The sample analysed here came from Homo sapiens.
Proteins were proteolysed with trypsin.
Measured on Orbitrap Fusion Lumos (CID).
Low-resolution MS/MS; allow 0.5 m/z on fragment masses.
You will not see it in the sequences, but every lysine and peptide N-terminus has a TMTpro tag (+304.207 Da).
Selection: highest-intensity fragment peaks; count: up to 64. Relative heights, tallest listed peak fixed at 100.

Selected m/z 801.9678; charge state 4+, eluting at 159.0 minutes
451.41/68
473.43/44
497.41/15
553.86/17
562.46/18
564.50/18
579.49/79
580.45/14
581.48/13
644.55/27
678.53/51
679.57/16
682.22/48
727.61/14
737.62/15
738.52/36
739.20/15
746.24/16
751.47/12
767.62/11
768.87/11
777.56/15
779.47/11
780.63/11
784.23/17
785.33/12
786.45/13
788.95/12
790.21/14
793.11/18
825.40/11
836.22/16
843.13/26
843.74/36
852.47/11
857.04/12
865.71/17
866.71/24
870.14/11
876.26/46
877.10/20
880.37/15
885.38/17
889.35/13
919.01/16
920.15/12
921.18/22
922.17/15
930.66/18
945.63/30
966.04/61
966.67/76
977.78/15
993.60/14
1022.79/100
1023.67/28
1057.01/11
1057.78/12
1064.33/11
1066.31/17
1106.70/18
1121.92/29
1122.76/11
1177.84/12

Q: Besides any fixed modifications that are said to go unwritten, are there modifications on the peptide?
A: No, none.

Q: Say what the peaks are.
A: 451.41 is y1 | 473.43 is y6(2+) | 562.46 is y2-NH3 | 579.49 is y2 | 580.45 is y2 iso1 | 678.53 is y3 | 679.57 is y3 iso1 | 737.62 is y11(2+) | 738.52 is b10(2+) | 751.47 is b4 | 777.56 is y4 | 865.71 is y13(2+) | 866.71 is b12(2+) | 930.66 is b13(2+) | 945.63 is y6 | 966.04 is b14(2+) | 993.60 is b6 | 1022.79 is b15(2+) | 1066.31 is b16(2+) | 1106.70 is b7 or y17(2+)

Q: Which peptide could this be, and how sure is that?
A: IYVAELIQQLQQQALSEPAVVQK
Estimated confidence: 0.99

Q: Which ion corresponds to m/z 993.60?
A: Ion b6 is the peak at m/z 993.60: the first 6 residues (IYVAEL), charge 1+.

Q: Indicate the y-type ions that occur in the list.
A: y1, y2, y3, y4, y6, y11 and y13.

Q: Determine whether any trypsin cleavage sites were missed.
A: No site was missed.